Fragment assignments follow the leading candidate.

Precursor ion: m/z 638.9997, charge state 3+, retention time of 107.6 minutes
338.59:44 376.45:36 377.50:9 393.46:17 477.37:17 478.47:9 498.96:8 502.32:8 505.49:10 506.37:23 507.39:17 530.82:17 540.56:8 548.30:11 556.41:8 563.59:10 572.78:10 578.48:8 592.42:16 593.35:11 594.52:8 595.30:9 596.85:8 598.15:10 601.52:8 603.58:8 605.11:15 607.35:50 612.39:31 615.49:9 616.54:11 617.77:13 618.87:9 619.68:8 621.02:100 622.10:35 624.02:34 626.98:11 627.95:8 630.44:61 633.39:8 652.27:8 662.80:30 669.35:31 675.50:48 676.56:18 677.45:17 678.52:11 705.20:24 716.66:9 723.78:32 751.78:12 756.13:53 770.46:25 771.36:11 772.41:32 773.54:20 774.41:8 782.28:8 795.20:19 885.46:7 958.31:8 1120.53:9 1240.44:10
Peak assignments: 376.45 -> y1 +K[+229.1629] | 578.48 -> y3 +AM | 675.50 -> y4 +P | 338.59 -> y4++ | 662.80 -> y9++ | 592.42 -> b3 +K[+229.1629]SF | 498.96 -> b6++ +PC[+57.0215]F | 556.41 -> b7++ +D | 621.02 -> b8++ +E | 669.35 -> b9++ +P | 705.20 -> b10++ +A | 770.46 -> b11++ or y11-H2O++ | 633.39 -> precursor-H2O+++ | 377.50 -> y1 13C | 676.56 -> y4 13C
Peptide call: K[+229.1629]SFPC[+57.0215]FDEPAMK[+229.1629], more likely than not / [+229.1629]-KSFPC[+57.0215]FDEPAMK[+229.1629], less likely
The doubt is over which residue is modified.
Species: Mus musculus

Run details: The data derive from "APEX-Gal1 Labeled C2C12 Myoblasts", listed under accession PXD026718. Sample organism: Mus musculus. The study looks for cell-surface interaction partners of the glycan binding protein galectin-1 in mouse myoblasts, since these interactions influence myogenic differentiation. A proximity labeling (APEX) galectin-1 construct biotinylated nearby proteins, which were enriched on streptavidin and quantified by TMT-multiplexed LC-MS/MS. Recorded for this sample: strain: C2C12; material: myoblast cells; treatment: APEX-galectin-1 proximity labeling; extract: streptavidin enrichment of biotinylated proteins. Proteins were cut into peptides with trypsin. MS instrument: Orbitrap Fusion | fragmentation: CID. Expect fragment mass errors of up to 0.5 m/z.